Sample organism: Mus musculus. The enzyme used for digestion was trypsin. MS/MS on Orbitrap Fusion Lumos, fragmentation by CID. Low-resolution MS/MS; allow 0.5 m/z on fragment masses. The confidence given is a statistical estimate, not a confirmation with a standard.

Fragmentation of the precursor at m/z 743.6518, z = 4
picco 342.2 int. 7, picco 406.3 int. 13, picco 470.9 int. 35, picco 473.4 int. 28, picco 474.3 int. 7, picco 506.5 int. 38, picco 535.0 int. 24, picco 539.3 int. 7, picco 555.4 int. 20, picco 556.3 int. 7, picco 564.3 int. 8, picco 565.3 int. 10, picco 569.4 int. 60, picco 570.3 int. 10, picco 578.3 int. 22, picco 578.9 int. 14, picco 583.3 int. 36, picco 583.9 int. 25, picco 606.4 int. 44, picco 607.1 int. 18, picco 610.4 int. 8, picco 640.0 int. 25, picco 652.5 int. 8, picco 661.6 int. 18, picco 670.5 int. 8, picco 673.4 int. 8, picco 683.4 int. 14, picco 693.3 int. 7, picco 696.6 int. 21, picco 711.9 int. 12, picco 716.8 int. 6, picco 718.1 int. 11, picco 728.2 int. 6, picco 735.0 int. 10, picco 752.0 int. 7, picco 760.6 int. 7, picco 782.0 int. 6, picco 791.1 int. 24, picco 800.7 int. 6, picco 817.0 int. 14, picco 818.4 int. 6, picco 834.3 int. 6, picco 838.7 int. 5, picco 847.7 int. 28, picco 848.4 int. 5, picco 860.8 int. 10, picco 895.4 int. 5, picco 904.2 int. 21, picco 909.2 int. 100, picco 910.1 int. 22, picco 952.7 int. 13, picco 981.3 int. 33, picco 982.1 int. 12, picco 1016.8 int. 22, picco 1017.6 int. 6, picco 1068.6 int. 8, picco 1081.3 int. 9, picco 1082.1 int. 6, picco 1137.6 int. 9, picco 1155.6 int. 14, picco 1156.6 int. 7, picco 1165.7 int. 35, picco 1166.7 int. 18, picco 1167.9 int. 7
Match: [TMT6plex]-TSHQQEAGSPSLQLLPSIEEHPK[TMT6plex] [99%]
Chemical formula: C124[13C]8H213N33[15N]2O42 | Mass error: -1.2 ppm | Cleavages seen: 15 of 22 | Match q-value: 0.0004 | From protein: Myosin-binding protein H-like (Mybphl, Q5FW53) | Location: 31-53 | Precursor neutral mass: 2970.578 Da
Identified fragments: 909.2: y14 2+; 606.4: y14 3+; 506.5: b7 2+; 583.3: y8 2+; 1165.7: y8; 470.9: b6 2+; 981.3: y16 2+; 847.7: b14 2+; 473.4: y2; 640.0: y9 2+; 791.1: b13 2+; 535.0: b8 2+ or y7 2+; 578.3: b9 2+; 1016.8: y17 2+; 696.6: y10 2+; 904.2: b15 2+; 555.4: b3; 1166.7: y8 13C; 661.6: b11-H2O 2+; 1155.6: b9; 683.4: b4; 817.0: y12 2+; 952.7: y15 2+ or b16 2+; 406.3: b5 2+; 718.1: b12-H2O 2+; 860.8: y13 2+; 1137.6: b9-H2O; 1081.3: y18 2+; 670.5: b11 2+; 1068.6: y7; 610.4: y3; 342.2: b4 2+; 474.3: y2 13C; 760.6: y11 2+; 1156.6: b9 13C; 556.3: b3 13C; 782.0: b13-H2O 2+